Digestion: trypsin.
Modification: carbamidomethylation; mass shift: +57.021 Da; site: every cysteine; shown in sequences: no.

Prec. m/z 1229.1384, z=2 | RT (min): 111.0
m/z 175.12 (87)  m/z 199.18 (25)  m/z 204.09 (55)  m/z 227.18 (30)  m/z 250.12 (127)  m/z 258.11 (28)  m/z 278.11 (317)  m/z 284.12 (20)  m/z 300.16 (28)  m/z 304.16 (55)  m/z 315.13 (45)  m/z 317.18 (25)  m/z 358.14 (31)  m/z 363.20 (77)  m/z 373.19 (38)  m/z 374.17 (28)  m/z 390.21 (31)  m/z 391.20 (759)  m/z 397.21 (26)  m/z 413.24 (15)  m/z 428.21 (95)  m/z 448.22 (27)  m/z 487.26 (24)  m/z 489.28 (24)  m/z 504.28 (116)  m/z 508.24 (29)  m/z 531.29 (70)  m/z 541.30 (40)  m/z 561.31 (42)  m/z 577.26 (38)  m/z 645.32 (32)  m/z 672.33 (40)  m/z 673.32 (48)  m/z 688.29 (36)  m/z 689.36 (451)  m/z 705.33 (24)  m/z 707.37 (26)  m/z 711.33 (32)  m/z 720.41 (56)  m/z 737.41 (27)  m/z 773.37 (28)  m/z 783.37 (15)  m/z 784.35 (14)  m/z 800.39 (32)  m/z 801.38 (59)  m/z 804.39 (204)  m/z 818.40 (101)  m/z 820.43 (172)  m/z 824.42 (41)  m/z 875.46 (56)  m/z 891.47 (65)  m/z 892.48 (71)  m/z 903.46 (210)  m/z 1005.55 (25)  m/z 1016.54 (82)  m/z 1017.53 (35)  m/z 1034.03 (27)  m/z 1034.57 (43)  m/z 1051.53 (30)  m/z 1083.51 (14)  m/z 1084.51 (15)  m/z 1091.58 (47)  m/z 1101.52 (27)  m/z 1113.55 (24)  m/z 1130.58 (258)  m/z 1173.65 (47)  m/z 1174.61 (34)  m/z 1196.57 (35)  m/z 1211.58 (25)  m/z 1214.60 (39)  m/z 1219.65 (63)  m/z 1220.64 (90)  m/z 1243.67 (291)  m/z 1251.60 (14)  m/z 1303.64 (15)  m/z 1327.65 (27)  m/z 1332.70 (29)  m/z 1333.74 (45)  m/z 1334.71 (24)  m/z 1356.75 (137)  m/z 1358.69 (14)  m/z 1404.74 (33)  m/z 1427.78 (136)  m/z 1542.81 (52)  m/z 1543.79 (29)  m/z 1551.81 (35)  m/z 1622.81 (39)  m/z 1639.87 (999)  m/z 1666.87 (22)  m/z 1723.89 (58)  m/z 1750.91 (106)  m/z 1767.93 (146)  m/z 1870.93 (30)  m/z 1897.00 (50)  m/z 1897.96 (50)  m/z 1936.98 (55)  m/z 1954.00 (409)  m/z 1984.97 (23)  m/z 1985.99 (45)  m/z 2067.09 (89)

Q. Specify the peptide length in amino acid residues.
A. 22 residues.

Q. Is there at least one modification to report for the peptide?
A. No modifications to list.

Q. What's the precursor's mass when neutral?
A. Using (m/z − 1.00728) × 2, the mass is 2456.262 Da.

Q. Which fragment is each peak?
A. 175.12: y1 | 304.16: y2 | 531.29: y4 | 689.36: y6 | 804.39: y7 | 903.46: y8 | 1016.54: y9 | 1130.58: y10 | 1243.67: y11 | 1356.75: y12 | 1427.78: y13 | 1542.81: y14 | 1639.87: y15 | 820.43: y15++ | 1767.93: y16 | 1954.00: y18 | 2067.09: y19 | 1034.03: y19++ | 278.11: b2 | 391.20: b3 | 504.28: b4 | 561.31: b5 | 818.40: b7 | 1101.52: b10 | 1214.60: b11 | 1113.55: y10-NH3 | 875.46: y16-H2O++ | 1936.98: y18-NH3 | 373.19: b3-H2O | 374.17: b3-NH3 | 487.26: b4-NH3 | 672.33: b6-H2O | 673.32: b6-NH3 | 800.39: b7-H2O | 801.38: b7-NH3 | 1083.51: b10-H2O | 1084.51: b10-NH3 | 1750.91: b16-H2O | 250.12: a2 | 363.20: a3 | 199.18: internal-LI-CO | 227.18: internal-LI | 258.11: internal-EQ | 284.12: internal-PDA | 300.16: internal-IGE | 315.13: internal-GEQ | 397.21: internal-PDAI | 413.24: internal-LIGE | 428.21: internal-IGEQ

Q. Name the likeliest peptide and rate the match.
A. NYLIGEQPDAIINIVDGTNIER
Estimated confidence: 99%

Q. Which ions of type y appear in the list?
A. y1, y2, y4, y6, y7, y8, y9, y10, y11, y12, y13, y14, y15, y16, y18 and y19.